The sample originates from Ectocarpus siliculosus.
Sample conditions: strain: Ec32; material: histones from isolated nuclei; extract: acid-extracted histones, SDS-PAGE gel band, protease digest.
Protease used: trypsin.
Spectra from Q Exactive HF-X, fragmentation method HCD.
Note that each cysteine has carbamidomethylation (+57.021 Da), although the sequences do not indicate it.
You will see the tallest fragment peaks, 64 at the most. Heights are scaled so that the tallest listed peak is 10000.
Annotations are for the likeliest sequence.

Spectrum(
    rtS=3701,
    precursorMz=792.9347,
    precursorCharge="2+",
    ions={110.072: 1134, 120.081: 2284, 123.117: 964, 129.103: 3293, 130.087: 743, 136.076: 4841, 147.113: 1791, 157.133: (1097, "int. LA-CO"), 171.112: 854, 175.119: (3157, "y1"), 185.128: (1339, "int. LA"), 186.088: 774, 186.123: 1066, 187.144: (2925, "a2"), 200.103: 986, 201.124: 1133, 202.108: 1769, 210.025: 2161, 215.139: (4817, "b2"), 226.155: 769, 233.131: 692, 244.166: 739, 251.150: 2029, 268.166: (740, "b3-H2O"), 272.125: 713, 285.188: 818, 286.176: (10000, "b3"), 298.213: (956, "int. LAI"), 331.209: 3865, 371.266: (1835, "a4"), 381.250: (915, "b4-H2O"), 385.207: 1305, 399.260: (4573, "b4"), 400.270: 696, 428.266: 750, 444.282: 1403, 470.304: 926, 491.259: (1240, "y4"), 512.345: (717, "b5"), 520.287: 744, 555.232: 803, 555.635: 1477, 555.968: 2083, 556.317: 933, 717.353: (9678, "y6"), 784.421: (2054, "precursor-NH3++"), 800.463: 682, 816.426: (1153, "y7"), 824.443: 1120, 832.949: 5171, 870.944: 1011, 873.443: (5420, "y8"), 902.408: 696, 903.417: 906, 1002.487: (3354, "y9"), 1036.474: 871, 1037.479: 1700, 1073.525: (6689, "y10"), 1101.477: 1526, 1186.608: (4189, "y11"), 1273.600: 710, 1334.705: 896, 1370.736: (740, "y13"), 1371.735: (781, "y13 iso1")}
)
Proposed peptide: TLAIIAEGVPESQTR (99%)
Modified residues: none
Theoretical neutral mass: 1583.8519 Da
Intensity explained: 53%
Backbone bonds with an ion: 10 of 14
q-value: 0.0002
From protein: ATP-citrate synthase (Esi_0175_0014, D7FN48)
Organism: Ectocarpus siliculosus
Measured neutral mass: 1583.855 Da
Stretches of unproven order: T1-L2, P10-E11, S12-T14